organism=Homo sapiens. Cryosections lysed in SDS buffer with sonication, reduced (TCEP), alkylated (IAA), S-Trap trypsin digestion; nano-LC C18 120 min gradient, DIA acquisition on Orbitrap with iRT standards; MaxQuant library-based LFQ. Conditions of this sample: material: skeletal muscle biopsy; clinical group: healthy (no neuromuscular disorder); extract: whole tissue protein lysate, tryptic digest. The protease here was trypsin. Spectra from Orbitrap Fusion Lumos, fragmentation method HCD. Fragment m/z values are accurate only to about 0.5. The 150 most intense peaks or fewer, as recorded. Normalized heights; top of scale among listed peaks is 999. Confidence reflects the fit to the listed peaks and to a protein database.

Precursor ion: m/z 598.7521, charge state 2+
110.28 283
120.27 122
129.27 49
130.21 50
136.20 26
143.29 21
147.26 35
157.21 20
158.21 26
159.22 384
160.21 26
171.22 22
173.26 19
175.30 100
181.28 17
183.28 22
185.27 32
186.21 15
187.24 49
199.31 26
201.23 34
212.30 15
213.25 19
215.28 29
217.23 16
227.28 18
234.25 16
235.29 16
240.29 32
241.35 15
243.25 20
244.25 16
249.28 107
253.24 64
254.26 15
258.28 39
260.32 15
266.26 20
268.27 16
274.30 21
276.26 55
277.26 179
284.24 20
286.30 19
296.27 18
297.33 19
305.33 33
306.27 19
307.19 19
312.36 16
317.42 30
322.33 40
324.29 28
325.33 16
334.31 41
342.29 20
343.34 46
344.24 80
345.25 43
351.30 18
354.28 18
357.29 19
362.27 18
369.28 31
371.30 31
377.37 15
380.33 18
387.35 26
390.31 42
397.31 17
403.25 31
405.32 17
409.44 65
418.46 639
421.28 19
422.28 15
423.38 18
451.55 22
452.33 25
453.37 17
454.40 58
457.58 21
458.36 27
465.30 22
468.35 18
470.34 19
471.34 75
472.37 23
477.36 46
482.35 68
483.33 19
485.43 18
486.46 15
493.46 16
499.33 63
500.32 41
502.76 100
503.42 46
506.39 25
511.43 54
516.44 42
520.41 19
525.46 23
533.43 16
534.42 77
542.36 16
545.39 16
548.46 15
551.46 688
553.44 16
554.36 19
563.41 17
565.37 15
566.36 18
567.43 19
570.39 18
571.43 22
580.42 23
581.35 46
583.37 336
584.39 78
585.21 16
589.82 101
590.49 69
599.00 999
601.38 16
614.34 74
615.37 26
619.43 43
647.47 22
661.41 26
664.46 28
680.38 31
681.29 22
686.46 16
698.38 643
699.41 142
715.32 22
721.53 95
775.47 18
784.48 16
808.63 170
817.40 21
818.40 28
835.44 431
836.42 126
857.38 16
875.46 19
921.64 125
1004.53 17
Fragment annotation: y1 = 175.30 | y2 = 322.33 | y3 = 482.35 | y4 = 583.37 | y5 = 698.38 | y6 = 835.44 | y6++ = 418.46 | b2 = 362.27 | b3 = 499.33 | b4 = 614.34 | b5 = 715.32 | b6 = 875.46 | y1-H2O = 157.21 | y1-NH3 = 158.21 | y3-NH3 = 465.30 | y4-H2O = 565.37 | y4-NH3 = 566.36 | y5-H2O = 680.38 | y6-H2O = 817.40 | y6-H2O++ = 409.44 | b2-H2O = 344.24 | b6-H2O = 857.38 | a3 = 471.34 | precursor-H2O++ = 589.82 | Imm-H = 110.28 | Imm-F = 120.27 | Imm-W = 159.22 | y3 M+1 = 483.33 | y4 M+1 = 584.39 | b4 M+1 = 615.37 | y5 M+1 = 699.41 | y6 M+1 = 836.42
Candidate: (fo)-FWHDTC(cam)FR
Estimated probability: 35%